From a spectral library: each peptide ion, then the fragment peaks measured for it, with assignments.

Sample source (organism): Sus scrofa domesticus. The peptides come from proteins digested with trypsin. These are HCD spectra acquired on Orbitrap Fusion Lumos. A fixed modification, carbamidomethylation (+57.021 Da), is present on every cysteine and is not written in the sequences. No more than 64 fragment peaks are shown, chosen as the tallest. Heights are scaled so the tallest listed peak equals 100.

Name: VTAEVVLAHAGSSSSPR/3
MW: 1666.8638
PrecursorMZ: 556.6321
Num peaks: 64
110.072 7 H immonium
120.081 8
128.107 15
129.103 24
136.076 14
147.113 7
147.238 4
147.245 6
147.253 6
147.260 8
147.267 21
147.275 28
147.299 31
147.307 20
147.314 14
147.323 5
147.329 5
147.351 4
169.929 4
173.092 6 internal-TA
173.129 34 a2
175.119 5 y1
183.113 9 b2-H2O
199.072 5
199.181 6
201.088 15 internal-AE
201.124 37 b2
244.167 5 a3
254.150 14 b3-H2O
300.155 6 internal-AEV
318.793 6
336.804 15
338.804 6
341.221 5
401.205 9 b4
415.570 7
425.737 13
426.801 7
428.801 15
440.747 6
442.738 7
443.214 21 y9^2
455.733 19
478.010 6
478.512 6
478.732 20 y10^2
511.737 22
520.757 6
535.272 9 y11^2
574.639 6
584.807 28 y12^2
634.344 24 y13^2
677.324 30 y7
698.863 30 b15^2
704.370 6
734.383 100 y15^2
748.361 40 y8
784.908 22 y16^2
785.408 24 y16^2 iso1
827.519 6
885.417 46 y9
956.455 27 y10
1069.541 18 y11
1507.315 6
Estimated confidence: secure

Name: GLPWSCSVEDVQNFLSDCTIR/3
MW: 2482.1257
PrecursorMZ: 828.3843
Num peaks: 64
120.081 21 F immonium
129.103 5
136.076 11
143.118 21 a2
147.113 5
171.113 27 b2
175.120 8 y1
185.166 5
199.181 6
201.124 17
213.161 9
216.099 11
225.160 12
227.176 5
229.119 11
243.110 6
244.094 8
256.145 8
270.182 64
284.140 7
284.198 6
355.272 6
363.167 5
379.162 6
383.241 16
383.267 27
436.220 27
441.198 6
454.303 8
496.351 8
512.285 28
549.283 12 y4
626.258 5
627.312 31
664.310 14 y5
710.354 9
717.305 6 internal-PWSCSV
725.320 15
751.343 55 y6
774.384 11
823.441 6
853.418 6
864.427 49 y7
871.433 100
961.376 17
966.469 5
1004.415 8
1011.498 18 y8
1022.427 24
1125.541 21 y9
1131.480 7 b10
1132.481 9 b10 iso1
1133.462 16
1150.504 8
1151.537 10
1236.577 5 y10-NH3
1252.606 5
1253.600 9 y10
1261.523 16
1366.649 10
1386.770 5
1391.627 14
1529.716 9
1554.694 9
Estimated confidence: secure

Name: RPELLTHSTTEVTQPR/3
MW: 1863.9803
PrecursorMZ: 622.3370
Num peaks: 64
110.072 28 H immonium
129.103 9
175.120 9 y1
216.099 18
258.110 8
272.173 10 y2
289.163 17
327.131 8
344.158 9
400.233 6 y3
402.250 13
410.247 15
415.240 10 b7-H2O^2
424.244 39 b7^2
453.763 11
456.174 8
458.756 12 b8-H2O^2
467.760 38 b8^2
473.201 15
500.275 6
501.280 24 y4
506.266 25
509.280 30 b9-H2O^2
515.270 7
518.285 12 b9^2
531.291 27
550.797 12
552.623 10
559.803 12 b10-H2O^2
568.807 6 b10^2
578.294 11 y10^2
600.349 28 y5
601.658 8
607.662 7
609.373 11 b5
610.330 55
613.816 9
614.302 13
616.333 100 parent-H2O^3
624.324 15 b11-H2O^2
633.330 21 b11^2
642.322 6
655.643 8
659.349 54
682.864 12 b12^2
692.412 15 b6-H2O
704.661 6
706.711 12
710.422 48 b6
729.392 35 y6
758.406 7
771.888 13
772.438 52
818.442 11
830.440 51 y7
847.482 19 b7
871.449 7
901.477 57
931.488 57 y8
982.498 10
1012.512 13
1018.520 66 y9
1029.535 55
1154.546 7
Estimated confidence: secure

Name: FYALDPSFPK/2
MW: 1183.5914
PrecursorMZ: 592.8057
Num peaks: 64
120.081 25 F immonium
129.103 11 y1-H2O
130.086 5 y1-NH3
133.087 12
136.076 20 Y immonium
141.102 2
147.113 12 y1
167.056 5
175.119 7
177.112 8
183.149 5
184.072 6
195.040 5
197.129 4
211.144 4
212.067 13
213.087 5
215.139 4
221.084 2
227.176 5
229.094 14
230.078 4
235.108 5
239.096 18
244.166 7 y2
262.141 21
283.144 26 a2
285.010 16
288.135 3
299.063 19
303.021 7
311.141 10 b2
323.100 8
340.126 6
355.071 100
357.153 8
373.081 15
375.225 7
382.177 5 b3
415.037 5
418.997 9
435.205 5
469.243 4
522.293 9
556.785 4
575.273 3
575.320 17 y5
609.326 18
653.340 7
654.342 8
680.363 35
690.351 5 y6
753.413 6
785.515 5
803.428 6 y7
827.431 37
874.470 19 y8
886.562 13
900.483 5
938.466 11
955.494 8
1015.511 8
1037.534 3 y9
1079.514 8
Estimated confidence: secure

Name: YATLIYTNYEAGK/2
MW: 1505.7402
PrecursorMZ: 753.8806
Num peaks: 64
120.081 2
129.103 5 y1-H2O
136.076 20 Y immonium
147.114 2 y1
169.134 2
173.093 2 internal-AT
175.120 2
187.145 11 internal-TL-CO
197.129 3 internal-TL-H2O
199.181 2 internal-LI-CO
204.135 5 y2
207.114 18 a2
215.140 12 internal-TL
227.176 2 internal-LI
235.109 26 b2
249.161 3 internal-IY-CO
261.160 2
268.166 6 internal-ATL-H2O
275.173 11 y3
277.156 3 internal-IY
286.178 3 internal-ATL
292.130 3
310.214 2 internal-TLI-H2O
318.146 24 b3-H2O
328.224 4 internal-TLI
336.157 32 b3
379.163 2 internal-YTN
386.207 3 y4-H2O
399.261 3 internal-ATLI
403.235 9
404.215 8 y4
421.246 7 a4
431.231 22 b4-H2O
449.241 12 b4
473.248 2
508.206 2 internal-TNYE
516.322 2
517.303 3
534.331 5 a5
544.315 5 b5-H2O
562.326 4 b5
567.280 8 y5
627.825 3 y11-H2O^2
653.329 2
671.268 3
681.323 10 y6
685.401 2
707.379 2 b6-H2O
726.371 12
742.311 2
744.877 2 parent-H2O^2
745.371 3 parent-NH3^2
782.371 31 y7
799.491 2
927.425 6 y8-H2O
945.435 100 y8
966.471 2
1040.506 3 y9-H2O
1058.520 67 y9
1079.551 2
1146.561 2
1171.605 19 y10
1272.652 16 y11
1343.693 4 y12
Estimated confidence: secure

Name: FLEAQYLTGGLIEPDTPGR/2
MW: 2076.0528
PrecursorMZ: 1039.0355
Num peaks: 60
120.081 22 F immonium
129.102 3
136.076 3 Y immonium
141.103 3
147.113 3
175.119 4 y1
183.077 3
185.092 4
200.104 10 internal-AQ
200.140 3
204.087 3
231.113 3
233.165 27 a2
243.135 11 internal-LE
248.934 3
261.161 26 b2
311.135 16 internal-EAQ-H2O
312.167 4 y3-NH3
314.172 4 internal-LEA
329.147 8 internal-EAQ
329.195 39 y3
345.157 5
363.167 10 internal-AQY
386.216 9
390.203 16 b3
405.214 4 internal-QYL
414.274 5
430.242 66 y4
442.230 5 internal-LEAQ
448.258 4
461.241 11 b4
545.272 4 y5
566.368 4
579.293 4
589.299 11 b5
605.296 4
624.039 13
624.310 4 y6-H2O
642.322 95 y6
686.396 3
707.349 11
752.364 12 b6
771.365 44 y7
783.438 4
884.448 34 y8
997.530 11 y9
1030.506 4
1054.553 36 y10
1080.539 4 b10
1111.579 68 y11
1169.598 3
1194.611 4 y12-H2O
1212.624 100 y12
1325.709 67 y13
1413.703 18
1488.777 50 y14
1599.784 4
1616.825 10 y15
1617.829 13 y15 iso1
1687.873 12 y16
Estimated confidence: secure